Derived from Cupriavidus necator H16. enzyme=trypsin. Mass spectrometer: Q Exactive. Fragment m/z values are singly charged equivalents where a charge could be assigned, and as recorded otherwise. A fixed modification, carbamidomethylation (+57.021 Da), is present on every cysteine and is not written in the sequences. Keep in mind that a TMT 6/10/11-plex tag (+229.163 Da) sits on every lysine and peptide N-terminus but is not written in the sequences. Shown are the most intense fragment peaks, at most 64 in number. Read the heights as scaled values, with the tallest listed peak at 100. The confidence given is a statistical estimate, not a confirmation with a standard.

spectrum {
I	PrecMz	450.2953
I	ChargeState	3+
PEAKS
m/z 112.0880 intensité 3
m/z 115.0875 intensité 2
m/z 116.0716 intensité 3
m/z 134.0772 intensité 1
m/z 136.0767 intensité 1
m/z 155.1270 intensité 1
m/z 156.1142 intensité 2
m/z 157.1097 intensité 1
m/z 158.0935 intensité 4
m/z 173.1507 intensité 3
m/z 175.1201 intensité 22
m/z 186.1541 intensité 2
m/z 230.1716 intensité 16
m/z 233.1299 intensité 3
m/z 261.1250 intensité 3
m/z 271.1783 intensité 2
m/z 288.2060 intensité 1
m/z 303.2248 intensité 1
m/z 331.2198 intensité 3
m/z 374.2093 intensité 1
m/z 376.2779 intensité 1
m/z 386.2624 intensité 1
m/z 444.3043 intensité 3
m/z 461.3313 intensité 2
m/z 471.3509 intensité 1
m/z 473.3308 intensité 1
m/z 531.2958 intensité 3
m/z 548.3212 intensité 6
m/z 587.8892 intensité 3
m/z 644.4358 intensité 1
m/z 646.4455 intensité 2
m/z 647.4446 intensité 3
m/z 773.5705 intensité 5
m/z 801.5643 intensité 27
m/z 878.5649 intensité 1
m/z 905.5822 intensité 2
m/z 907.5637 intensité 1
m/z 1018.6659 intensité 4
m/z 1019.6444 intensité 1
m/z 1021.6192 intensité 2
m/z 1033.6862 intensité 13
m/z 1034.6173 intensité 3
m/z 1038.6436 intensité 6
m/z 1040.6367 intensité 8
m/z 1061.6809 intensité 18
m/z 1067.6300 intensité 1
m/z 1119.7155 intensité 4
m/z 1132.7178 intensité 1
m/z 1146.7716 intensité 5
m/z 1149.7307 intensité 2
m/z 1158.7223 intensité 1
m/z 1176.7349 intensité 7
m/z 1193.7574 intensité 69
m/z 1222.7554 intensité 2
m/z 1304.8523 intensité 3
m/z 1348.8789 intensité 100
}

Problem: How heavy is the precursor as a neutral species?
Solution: 1347.864 Da, which is the difference m/z − 1.00728 multiplied by 3.

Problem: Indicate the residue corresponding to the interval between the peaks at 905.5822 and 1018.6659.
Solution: The residue mass of leucine or isoleucine (L/I) is 113.0841, which matches the gap of 113.0837.

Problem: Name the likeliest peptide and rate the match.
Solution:
#1 TLKPYLR | 99%

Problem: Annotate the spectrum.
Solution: 112.0880: imm(R-NH3) | 136.0767: imm(Y) | 157.1097: y1-H2O | 158.0935: y1-NH3 | 175.1201: y1 | 230.1716: cleaved tag | 271.1783: y2-NH3 | 288.2060: y2 | 303.2248: a1 | 331.2198: b1 | 374.2093: int PYL | 444.3043: b2 | 531.2958: y4-NH3 | 548.3212: y4 | 587.8892: b6 2+ | 773.5705: a3 | 801.5643: b3 | 905.5822: y5 | 1018.6659: y6 | 1033.6862: a5 | 1061.6809: b5 | 1348.8789: p

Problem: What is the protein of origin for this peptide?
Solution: Peroxiredoxin (H16_B2239, Q0JZ03), residues 206 to 212.

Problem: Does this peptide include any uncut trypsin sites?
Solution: Zero.

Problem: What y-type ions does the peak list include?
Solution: y1, y2, y4, y5 and y6.

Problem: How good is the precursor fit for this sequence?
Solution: Since the calculated m/z is 450.2954, the error works out to -0.2 ppm.